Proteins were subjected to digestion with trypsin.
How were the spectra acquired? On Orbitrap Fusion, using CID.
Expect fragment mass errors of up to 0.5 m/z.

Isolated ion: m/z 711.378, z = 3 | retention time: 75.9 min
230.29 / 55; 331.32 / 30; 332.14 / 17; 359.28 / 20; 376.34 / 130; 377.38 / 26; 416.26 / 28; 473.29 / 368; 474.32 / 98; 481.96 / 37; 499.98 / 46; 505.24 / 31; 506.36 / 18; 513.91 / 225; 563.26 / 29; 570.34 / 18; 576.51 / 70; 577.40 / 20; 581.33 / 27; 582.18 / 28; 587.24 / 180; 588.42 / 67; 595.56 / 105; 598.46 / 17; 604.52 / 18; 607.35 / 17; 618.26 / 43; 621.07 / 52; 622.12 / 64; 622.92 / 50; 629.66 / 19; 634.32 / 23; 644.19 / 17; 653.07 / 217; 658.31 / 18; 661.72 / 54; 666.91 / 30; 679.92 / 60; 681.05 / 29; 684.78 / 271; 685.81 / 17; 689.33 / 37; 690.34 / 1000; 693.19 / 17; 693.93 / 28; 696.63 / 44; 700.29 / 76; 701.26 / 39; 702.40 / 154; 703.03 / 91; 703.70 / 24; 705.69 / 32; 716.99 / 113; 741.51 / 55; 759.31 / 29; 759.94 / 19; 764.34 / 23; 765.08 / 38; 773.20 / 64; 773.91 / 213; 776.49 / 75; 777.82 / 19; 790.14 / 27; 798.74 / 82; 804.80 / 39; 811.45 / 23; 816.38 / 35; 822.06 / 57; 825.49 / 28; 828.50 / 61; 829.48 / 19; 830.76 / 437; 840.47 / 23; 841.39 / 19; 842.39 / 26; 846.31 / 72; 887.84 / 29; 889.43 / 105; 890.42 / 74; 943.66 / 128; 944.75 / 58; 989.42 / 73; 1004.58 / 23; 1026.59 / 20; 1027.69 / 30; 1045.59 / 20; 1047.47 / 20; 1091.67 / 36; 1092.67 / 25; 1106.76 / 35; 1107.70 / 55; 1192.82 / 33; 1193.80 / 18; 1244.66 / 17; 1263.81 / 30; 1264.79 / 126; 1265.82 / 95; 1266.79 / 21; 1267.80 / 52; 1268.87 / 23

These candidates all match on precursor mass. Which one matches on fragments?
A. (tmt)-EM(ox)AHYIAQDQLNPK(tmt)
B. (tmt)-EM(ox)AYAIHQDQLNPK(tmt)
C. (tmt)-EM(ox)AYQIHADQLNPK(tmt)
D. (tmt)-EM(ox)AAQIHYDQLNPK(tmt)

D, that is, (tmt)-EM(ox)AAQIHYDQLNPK(tmt). Matched b and y ions: 15 for A, 19 for B, 18 for C and 21 for D.

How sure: almost certain
What each peak is:
830.76 → b12^2
473.29 → y2
513.91 → b7^2
653.07 → b9^2
587.24 → y3
376.34 → y1
943.66 → y6
716.99 → b10^2
889.43 → b6
595.56 → b8^2
474.32 → y2+i
700.29 → y4
776.49 → b5
890.42 → b6+i
588.42 → y3+i
828.50 → y5
944.75 → y6+i
701.26 → y4+i
759.31 → b5-NH3
377.38 → y1+i
1026.59 → b7
829.48 → y5+i